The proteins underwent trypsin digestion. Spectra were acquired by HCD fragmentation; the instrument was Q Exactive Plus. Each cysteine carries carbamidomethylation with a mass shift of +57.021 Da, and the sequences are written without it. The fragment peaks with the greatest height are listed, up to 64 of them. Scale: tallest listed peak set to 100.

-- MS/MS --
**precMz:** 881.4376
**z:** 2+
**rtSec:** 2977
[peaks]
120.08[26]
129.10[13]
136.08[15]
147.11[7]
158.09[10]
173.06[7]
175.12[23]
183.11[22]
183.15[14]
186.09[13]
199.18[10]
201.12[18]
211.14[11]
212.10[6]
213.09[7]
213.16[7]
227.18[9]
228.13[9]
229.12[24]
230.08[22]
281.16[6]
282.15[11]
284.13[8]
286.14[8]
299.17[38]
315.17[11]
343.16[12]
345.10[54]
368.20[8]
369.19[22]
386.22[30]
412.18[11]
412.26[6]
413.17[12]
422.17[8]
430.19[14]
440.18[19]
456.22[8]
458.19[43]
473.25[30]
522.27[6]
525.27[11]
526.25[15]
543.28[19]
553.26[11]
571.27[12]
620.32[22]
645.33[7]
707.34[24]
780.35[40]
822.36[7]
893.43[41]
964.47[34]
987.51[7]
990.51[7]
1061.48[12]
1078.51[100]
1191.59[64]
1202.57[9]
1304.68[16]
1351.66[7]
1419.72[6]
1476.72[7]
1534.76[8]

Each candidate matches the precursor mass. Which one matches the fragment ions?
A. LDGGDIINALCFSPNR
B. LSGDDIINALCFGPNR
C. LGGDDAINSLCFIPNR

A
Matched b and y ion counts: 17 for A, 3 for B and 7 for C.

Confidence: 0.99
Marked peaks: y1 +R at 175.12 | y3 +PN at 386.22 | y4 +S at 473.25 | y5 +F at 620.32 | y6 +C at 780.35 | y7 +L at 893.43 | y8 +A at 964.47 | y9 +N at 1078.51 | y10 +I at 1191.59 | y11 +I at 1304.68 | y12 +D at 1419.72 | y13 +G at 1476.72 | b2 +LD at 229.12 | b3 +G at 286.14 | b4 +G at 343.16 | b5 +D at 458.19 | b6 +I at 571.27 | y1-NH3 at 158.09 | y3-NH3 at 369.19 | y4-NH3 at 456.22 | y9-NH3 at 1061.48 | b5-H2O at 440.18 | b6-H2O at 553.26 | a2 at 201.12 | a4 at 315.17 | a5 at 430.19 | a6 at 543.28 | internal DG at 173.06 | internal NA at 186.09 | internal II-CO at 199.18 | internal PN at 212.10 | internal II at 227.18 | internal IN at 228.13 | internal DGG at 230.08 | internal INA at 299.17 | internal DGGD at 345.10 | internal IINA at 412.26 | immonium F at 120.08